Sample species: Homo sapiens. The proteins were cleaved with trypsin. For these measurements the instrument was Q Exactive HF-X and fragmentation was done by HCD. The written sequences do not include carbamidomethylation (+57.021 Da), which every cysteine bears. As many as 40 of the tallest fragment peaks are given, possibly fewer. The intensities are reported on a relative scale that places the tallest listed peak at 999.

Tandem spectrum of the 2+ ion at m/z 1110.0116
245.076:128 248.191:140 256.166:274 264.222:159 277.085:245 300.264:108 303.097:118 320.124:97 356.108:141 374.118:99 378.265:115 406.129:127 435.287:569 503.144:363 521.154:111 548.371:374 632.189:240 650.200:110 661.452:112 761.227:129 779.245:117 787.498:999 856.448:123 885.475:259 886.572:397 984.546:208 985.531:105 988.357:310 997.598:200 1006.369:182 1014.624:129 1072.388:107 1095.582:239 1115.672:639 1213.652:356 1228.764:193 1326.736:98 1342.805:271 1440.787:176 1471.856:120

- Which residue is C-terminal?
  Lysine (K).

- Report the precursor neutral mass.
  Multiplying (m/z − 1.00728) by 2 gives a neutral mass of 2218.009 Da.

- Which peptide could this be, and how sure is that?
  EDEM[Oxidation]EENLTQVGS[Phospho]ILGNLK[Label:2H(4)]
Estimated confidence: 0.99

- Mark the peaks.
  {"b2": 245.076, "y2": 264.222, "int(EM[Oxidation])": 277.085, "b3-H2O": 356.108, "b3": 374.118, "y3": 378.265, "int(EM[Oxidation]E)": 406.129, "y4": 435.287, "b4-H2O": 503.144, "b4": 521.154, "y5": 548.371, "b5-H2O": 632.189, "b5": 650.200, "y6": 661.452, "b6-H2O": 761.227, "b6": 779.245, "y8-H3PO4": 787.498, "y8": 885.475, "y9-H3PO4": 886.572, "y9": 984.546, "b8-H2O": 988.357, "b8": 1006.369, "y10-H3PO4": 1014.624, "y10-NH3": 1095.582, "y11-H3PO4": 1115.672, "y11": 1213.652, "y12-H3PO4": 1228.764, "y12": 1326.736, "y13-H3PO4": 1342.805, "y13": 1440.787, "y14-H3PO4": 1471.856}

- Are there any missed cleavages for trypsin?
  None present.

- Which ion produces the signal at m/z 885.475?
  m/z 885.475 is labelled y8, which refers to the last 8 residues (GSILGNLK), charge 1+.

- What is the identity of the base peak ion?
  m/z: 787.498 | Ion: y8-H3PO4 | Description: the last 8 residues (GSILGNLK), charge 1+ after loss of phosphoric acid